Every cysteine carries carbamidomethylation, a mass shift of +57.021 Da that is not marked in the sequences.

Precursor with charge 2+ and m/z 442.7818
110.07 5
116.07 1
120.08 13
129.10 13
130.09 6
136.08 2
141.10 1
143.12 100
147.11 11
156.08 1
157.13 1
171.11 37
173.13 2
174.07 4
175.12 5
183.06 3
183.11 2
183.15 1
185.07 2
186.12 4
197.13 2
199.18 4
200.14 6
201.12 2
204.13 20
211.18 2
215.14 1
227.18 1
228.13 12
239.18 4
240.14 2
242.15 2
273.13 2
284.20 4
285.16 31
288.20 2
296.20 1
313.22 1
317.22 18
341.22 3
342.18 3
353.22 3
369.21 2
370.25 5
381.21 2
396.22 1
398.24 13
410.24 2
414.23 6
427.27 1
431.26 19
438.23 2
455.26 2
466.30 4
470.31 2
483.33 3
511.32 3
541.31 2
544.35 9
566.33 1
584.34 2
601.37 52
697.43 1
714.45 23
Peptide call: GLLGINLGK
Estimated probability: 99%
Mods: none
Formula: C40H73N11O11
Calculated mass: 883.5491 Da
Explained intensity: 79%
Observed mass: 883.549 Da
Residues whose order the peaks leave open: G1-L2
Ions assigned:
129.10: y1-H2O
130.09: y1-NH3
143.12: a2
147.11: y1
171.11: b2
186.12: y2-H2O
199.18: internal-LL-CO
200.14: internal-IN-CO
204.13: y2
227.18: internal-LL
228.13: internal-IN
284.20: b3
285.16: internal-GIN
313.22: a4
317.22: y3
341.22: b4
398.24: internal-LGIN
414.23: y4-NH3
431.26: y4
544.35: y5
584.34: y6-NH3
601.37: y6
697.43: y7-NH3
714.45: y7

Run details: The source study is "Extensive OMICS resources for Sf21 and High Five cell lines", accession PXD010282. The study covers Spodoptera frugiperda and Trichoplusia ni. Sample conditions: strain: Sf21; material: cells; extract: tryptic peptides, high pH reversed-phase prefractionated; method: MaxQuant Andromeda peak list, HCD FTMS. Proteolysis was carried out with trypsin. The software merged each recognised isotope cluster into one peak at charge 1.